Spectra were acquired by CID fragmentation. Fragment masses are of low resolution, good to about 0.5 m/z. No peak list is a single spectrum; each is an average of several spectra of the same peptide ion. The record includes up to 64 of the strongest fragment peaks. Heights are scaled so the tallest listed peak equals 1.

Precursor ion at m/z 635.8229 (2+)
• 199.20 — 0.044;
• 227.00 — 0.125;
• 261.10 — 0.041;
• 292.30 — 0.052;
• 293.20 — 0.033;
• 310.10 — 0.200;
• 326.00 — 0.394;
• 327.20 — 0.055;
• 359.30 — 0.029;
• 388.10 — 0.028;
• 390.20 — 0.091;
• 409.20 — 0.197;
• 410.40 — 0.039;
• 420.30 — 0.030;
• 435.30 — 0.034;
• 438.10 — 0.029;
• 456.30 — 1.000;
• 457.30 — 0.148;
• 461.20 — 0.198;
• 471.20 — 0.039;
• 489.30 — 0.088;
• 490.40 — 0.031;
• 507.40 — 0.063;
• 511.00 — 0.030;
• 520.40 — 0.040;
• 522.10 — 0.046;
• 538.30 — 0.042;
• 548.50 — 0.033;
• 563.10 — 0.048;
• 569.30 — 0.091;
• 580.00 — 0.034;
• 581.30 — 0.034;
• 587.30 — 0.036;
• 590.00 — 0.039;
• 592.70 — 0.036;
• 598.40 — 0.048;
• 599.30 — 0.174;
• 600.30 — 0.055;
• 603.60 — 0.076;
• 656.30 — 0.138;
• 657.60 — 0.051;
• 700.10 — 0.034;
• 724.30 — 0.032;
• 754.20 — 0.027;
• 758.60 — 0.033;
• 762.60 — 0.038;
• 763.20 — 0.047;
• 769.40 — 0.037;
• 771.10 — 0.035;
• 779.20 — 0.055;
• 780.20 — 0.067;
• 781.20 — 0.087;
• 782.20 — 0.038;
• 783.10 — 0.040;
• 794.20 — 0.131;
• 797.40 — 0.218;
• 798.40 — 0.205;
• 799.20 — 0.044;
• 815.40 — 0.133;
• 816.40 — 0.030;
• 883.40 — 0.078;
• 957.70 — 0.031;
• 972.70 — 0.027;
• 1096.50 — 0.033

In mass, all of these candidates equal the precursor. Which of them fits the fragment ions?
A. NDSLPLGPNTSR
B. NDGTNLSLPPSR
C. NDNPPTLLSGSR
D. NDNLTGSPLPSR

Pick B, NDGTNLSLPPSR.

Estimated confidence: very strong, 99%
Fragment ions: y3 359.30, b4 388.10, y4 456.30, y4 isotope 457.30, y5 569.30, y6 656.30, y7 769.40, b8-H2O 797.40, b8 815.40, b8 isotope 816.40, y8 883.40, b11 1096.50